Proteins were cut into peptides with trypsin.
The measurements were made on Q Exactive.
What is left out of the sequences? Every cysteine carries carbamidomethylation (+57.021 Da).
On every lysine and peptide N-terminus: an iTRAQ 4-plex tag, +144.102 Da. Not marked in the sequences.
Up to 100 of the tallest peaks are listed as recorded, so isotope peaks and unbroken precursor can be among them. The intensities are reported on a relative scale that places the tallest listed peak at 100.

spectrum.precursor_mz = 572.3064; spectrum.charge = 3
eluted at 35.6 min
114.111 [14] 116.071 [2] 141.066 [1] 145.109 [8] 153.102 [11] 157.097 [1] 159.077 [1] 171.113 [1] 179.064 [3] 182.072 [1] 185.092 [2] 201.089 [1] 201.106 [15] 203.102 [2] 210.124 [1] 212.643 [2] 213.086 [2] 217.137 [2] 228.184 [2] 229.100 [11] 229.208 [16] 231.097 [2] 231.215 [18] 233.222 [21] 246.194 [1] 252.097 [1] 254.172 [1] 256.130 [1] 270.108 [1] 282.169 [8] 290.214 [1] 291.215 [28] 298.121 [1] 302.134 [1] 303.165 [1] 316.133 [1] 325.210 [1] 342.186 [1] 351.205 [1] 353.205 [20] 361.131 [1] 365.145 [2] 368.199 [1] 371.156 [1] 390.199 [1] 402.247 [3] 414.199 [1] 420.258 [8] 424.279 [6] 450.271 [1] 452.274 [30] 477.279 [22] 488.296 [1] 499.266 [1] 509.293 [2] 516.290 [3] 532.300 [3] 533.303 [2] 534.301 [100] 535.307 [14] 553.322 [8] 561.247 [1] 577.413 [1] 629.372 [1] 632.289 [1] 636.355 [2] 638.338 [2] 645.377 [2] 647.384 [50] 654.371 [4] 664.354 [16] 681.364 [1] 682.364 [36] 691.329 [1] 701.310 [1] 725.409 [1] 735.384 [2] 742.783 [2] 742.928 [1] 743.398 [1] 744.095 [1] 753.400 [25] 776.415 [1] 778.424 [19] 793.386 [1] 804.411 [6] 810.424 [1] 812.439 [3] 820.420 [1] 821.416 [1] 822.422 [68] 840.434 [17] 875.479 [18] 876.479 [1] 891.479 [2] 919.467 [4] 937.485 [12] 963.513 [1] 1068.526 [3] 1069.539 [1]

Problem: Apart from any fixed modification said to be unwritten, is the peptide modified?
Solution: No, there is none to report.

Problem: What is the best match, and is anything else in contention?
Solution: HAVTEASPMLGGEK
Est. probability: 99%

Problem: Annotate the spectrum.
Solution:
tag reporter 114.111
int. AS-H2O 141.066
cleaved tag 145.109
int. SP-CO 157.097
int. AS 159.077
int. AV 171.113
int. SP 185.092
int. EA 201.089
int. PM-CO 201.106
int. TE-CO 203.102
int. TE-H2O 213.086
int. PM 229.100
int. TE 231.097
a1 254.172
int. ASP 256.130
b1 282.169
y1 291.215
int. SPM-H2O 298.121
int. TEA 302.134
int. SPM 316.133
a2 325.210
int. PML 342.186
b2 353.205
b6-H2O(2+) 368.199
y2-H2O 402.247
y2 420.258
a3 424.279
b3 452.274
y3 477.279
y4-H2O 516.290
y4 534.301
y4 M+1 535.307
b4 553.322
y5-H2O 629.372
y5 647.384
a5 654.371
b5-H2O 664.354
b5 682.364
a6 725.409
b6-H2O 735.384
b6 753.400
y6 778.424
a7 812.439
b7-H2O 822.422
b7 840.434
y7 875.479
y7 M+1 876.479
b8-H2O 919.467
b8 937.485
b9 1068.526
b9 M+1 1069.539

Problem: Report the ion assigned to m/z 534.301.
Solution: The signal at m/z 534.301 corresponds to y4, namely the last 4 residues (GGEK), charge 1+.

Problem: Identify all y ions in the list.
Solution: y1, y2, y3, y4, y5, y6 and y7.